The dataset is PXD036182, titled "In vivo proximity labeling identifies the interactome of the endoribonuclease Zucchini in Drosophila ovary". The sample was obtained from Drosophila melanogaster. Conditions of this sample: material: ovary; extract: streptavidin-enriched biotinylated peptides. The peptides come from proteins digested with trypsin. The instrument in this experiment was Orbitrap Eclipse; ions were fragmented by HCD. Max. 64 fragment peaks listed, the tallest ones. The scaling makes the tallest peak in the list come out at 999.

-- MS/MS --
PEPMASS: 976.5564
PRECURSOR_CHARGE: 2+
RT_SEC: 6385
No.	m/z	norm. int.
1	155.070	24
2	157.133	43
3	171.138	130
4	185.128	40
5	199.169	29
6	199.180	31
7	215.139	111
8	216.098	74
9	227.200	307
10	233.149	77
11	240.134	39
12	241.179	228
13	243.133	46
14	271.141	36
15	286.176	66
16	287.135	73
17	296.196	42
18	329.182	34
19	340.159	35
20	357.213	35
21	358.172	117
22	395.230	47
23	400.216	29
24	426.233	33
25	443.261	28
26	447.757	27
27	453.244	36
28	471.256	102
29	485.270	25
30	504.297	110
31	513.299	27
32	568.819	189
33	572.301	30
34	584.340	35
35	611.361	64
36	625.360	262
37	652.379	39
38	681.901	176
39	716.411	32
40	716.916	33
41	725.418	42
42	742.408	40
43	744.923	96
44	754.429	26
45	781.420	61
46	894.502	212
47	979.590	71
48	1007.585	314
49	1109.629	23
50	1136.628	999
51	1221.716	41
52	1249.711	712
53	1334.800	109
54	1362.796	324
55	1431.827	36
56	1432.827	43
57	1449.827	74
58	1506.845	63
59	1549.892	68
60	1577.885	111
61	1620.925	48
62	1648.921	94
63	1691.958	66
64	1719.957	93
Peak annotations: 233.15 = y2+, 395.23 = b4+, 652.38 = b6+, 781.42 = b7+, 894.50 = b8+, 1007.59 = b9+, 504.30 = b9++, 1136.63 = b10+, 568.82 = b10++, 1249.71 = b11+, 625.36 = b11++, 1362.80 = b12+, 681.90 = b12++, 1449.83 = b13+, 725.42 = b13++, 1506.85 = b14+, 1577.89 = b15+, 1648.92 = b16+, 1719.96 = b17+, 215.14 = y2-H2O+, 286.18 = y3-H2O+, 357.21 = y4-H2O+, 485.27 = y6-H2O+, 572.30 = y7-H2O+, 1431.83 = b13-H2O+, 716.41 = b13-H2O++, 744.92 = b14-H2O++, 979.59 = a9+, 1221.72 = a11+, 1334.80 = a12+, 1549.89 = a15+, 1620.93 = a16+, 1691.96 = a17+, 157.13 = AL-CO internal, 185.13 = AL internal, 216.10 = SGA internal, 243.13 = EL internal, 271.14 = GAAA internal, 287.14 = SGAA internal, 329.18 = ISGA internal, 716.92 = b13-H2O++ isotope, 1432.83 = b13-H2O+ isotope
Rank 1: [Gln->pyro-Glu]-QAVITRELIEIISGAAALT
Reliability: very strong
Formula: C87H150N22O28 | Monoisotopic mass: 1951.0990 Da | Mass error: -0.4 ppm | Matched intensity: 78% | Cleavages seen: 13 of 18 | Protein: ATP synthase subunit gamma, mitochondrial (ATPsyngamma, O01666) | Residues: 279-297 | Observed mass: 1951.098 Da | Order not fixed by the main ion series: Q1-I4, T5-R6, L18-T19